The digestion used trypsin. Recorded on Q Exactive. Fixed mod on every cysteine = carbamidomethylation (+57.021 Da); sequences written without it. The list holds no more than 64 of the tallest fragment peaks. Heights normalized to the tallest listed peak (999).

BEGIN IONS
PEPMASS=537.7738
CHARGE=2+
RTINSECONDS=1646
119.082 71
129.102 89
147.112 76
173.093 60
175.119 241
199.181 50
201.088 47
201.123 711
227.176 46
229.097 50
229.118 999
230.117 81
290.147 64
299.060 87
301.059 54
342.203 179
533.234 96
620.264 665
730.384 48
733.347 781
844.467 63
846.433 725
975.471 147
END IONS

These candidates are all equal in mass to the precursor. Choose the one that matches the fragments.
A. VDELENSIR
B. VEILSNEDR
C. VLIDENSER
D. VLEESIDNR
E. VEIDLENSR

B: VEILSNEDR.

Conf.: 99%
Explained peaks: 175.119 y1, 199.181 internal-IL-CO, 201.123 a2, 227.176 internal-IL, 229.118 b2, 290.147 y2, 342.203 b3, 533.234 y4, 620.264 y5, 733.347 y6, 846.433 y7, 975.471 y8